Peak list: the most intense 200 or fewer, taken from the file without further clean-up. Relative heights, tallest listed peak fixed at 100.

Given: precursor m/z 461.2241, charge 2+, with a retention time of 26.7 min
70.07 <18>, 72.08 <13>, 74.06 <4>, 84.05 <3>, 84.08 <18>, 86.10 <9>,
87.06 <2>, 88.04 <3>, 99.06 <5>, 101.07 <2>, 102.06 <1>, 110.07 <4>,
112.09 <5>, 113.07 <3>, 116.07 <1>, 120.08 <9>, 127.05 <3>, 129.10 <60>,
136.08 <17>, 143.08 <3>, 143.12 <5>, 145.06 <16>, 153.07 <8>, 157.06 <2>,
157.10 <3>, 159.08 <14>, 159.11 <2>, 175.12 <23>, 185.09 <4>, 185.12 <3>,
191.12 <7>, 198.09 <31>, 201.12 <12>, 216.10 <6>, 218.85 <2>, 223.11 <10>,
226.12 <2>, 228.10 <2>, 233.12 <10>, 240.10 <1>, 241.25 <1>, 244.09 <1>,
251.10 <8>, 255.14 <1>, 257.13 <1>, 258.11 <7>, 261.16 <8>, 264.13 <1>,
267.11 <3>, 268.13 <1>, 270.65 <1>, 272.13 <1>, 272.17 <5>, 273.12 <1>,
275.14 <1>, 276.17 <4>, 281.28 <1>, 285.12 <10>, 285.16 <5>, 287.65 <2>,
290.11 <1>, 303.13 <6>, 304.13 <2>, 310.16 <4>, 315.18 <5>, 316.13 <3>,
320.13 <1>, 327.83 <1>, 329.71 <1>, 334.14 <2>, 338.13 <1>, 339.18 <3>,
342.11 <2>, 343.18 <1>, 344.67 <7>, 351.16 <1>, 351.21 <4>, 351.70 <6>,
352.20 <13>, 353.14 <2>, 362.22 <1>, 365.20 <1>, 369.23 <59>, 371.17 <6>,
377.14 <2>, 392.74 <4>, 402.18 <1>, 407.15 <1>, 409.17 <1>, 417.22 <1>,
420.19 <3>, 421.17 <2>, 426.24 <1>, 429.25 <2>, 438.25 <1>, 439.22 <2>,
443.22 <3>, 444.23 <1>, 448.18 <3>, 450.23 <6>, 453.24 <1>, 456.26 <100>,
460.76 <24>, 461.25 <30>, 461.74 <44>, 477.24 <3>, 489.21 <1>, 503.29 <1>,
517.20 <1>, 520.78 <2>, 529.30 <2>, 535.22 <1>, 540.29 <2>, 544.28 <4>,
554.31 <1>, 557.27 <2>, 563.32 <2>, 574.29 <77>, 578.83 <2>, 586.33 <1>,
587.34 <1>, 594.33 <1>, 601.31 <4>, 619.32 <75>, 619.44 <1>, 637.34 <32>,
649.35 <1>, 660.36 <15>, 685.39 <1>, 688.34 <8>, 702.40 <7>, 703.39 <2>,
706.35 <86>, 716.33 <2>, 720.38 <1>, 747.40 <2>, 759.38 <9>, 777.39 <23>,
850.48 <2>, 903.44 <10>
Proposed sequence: GSASYSPPR (99%)
Mods: none
Chemical formula: C39H60N12O14
Calculated mass: 920.4352 Da
Error: -1.7 ppm
Explained intensity: 50%
Bonds covered: 7 of 8
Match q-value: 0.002
Protein: Protein POLR1D, isoform 2 (POLR1D, P0DPB5)
Position in protein: 99-107
Taxon: Homo sapiens
Measured neutral mass: 920.434 Da
Stretches of unproven order: G1-S2
Ion assignments:
| m/z | ion |
|---|---|
| 175.12 | y1 |
| 272.17 | y2 |
| 369.23 | y3 |
| 456.26 | y4 |
| 619.32 | y5 |
| 310.16 | y5++ |
| 706.35 | y6 |
| 777.39 | y7 |
| 145.06 | b2 |
| 216.10 | b3 |
| 303.13 | b4 |
| 255.14 | y2-NH3 |
| 351.21 | y3-H2O |
| 352.20 | y3-NH3 |
| 438.25 | y4-H2O |
| 601.31 | y5-H2O |
| 688.34 | y6-H2O |
| 344.67 | y6-H2O++ |
| 759.38 | y7-H2O |
| 127.05 | b2-H2O |
| 198.09 | b3-H2O |
| 285.12 | b4-H2O |
| 448.18 | b5-H2O |
| 535.22 | b6-H2O |
| 275.14 | a4 |
| 157.10 | internal SP-CO |
| 159.08 | internal SA |
| 185.09 | internal SP |
| 223.11 | internal SY-CO |
| 251.10 | internal SY |
| 320.13 | internal SYS-H2O |
| 338.13 | internal SYS |
| 70.07 | immonium P |
| 112.09 | immonium R-NH3 |
| 136.08 | immonium Y |

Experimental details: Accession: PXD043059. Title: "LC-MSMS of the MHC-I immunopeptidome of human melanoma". Source organism: Homo sapiens. Conditions of this sample: extract: MHC class I immunoprecipitated peptides. These peptides were analyzed without prior protease digestion. The spectra were recorded on orbitrap.